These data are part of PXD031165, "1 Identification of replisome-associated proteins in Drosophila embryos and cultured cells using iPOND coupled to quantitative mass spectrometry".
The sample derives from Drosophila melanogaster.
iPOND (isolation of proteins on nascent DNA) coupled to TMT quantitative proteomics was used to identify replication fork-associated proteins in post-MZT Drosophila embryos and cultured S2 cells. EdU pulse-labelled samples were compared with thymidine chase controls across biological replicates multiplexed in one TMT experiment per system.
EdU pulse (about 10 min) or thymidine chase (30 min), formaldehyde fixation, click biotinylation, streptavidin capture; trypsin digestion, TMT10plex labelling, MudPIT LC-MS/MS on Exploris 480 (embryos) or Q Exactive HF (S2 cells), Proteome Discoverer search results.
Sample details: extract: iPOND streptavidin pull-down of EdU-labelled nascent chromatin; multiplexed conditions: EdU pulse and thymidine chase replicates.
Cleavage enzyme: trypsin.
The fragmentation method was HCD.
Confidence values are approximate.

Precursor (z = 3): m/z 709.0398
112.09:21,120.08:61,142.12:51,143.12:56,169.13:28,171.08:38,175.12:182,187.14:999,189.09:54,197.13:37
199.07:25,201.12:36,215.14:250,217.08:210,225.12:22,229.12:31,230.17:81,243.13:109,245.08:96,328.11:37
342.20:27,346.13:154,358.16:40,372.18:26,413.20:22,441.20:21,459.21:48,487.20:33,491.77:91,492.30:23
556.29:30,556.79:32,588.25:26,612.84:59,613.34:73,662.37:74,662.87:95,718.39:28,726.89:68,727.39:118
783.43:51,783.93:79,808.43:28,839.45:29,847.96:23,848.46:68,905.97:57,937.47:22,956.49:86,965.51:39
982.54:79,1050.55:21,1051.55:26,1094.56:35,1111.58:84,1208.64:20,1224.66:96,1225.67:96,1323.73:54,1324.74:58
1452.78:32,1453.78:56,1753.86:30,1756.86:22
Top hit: TLTDELEVIEGMK(tmt)FDR [0.99]
Chemical formula: C90[13C]4H154N21[15N]O31S
Precursor error: +0.0 ppm
Bonds covered: 9 of 15
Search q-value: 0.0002
Source protein: Heat shock protein 60A (Hsp60A, O02649)
Protein positions: 202-217
Order not fixed by the main ion series: T1-L2, T3-D4, G11-D15
Peak identities: 112.09 -> imm(R-NH3); 120.08 -> imm(F); 175.12 -> y1; 187.14 -> a2; 189.09 -> int(TD-CO); 197.13 -> b2-H2O; 199.07 -> int(TD-H2O); 201.12 -> int(EV-CO); 215.14 -> b2; 217.08 -> int(TD); 225.12 -> int(EL-H2O); 229.12 -> int(EV); 230.17 -> intact tag; 243.13 -> int(EL); 245.08 -> int(DE); 328.11 -> int(TDE-H2O); 342.20 -> int(LEV); 346.13 -> int(TDE); 358.16 -> int(DEL); 372.18 -> int(ELE); 413.20 -> b4-H2O; 459.21 -> int(LTDE); 487.20 -> int(DELE); 491.77 -> y6++; 556.29 -> y7++; 556.79 -> y7++ M+1; 612.84 -> y8++; 613.34 -> y8++ M+1; 662.37 -> y9++; 662.87 -> y9++ M+1; 726.89 -> y10++; 727.39 -> y10++ M+1; 783.43 -> y11++; 783.93 -> y11++ M+1; 847.96 -> y12++; 965.51 -> y6-NH3; 982.54 -> y6; 1094.56 -> y7-NH3; 1111.58 -> y7; 1224.66 -> y8; 1225.67 -> y8 M+1; 1323.73 -> y9; 1324.74 -> y9 M+1; 1452.78 -> y10; 1453.78 -> y10 M+1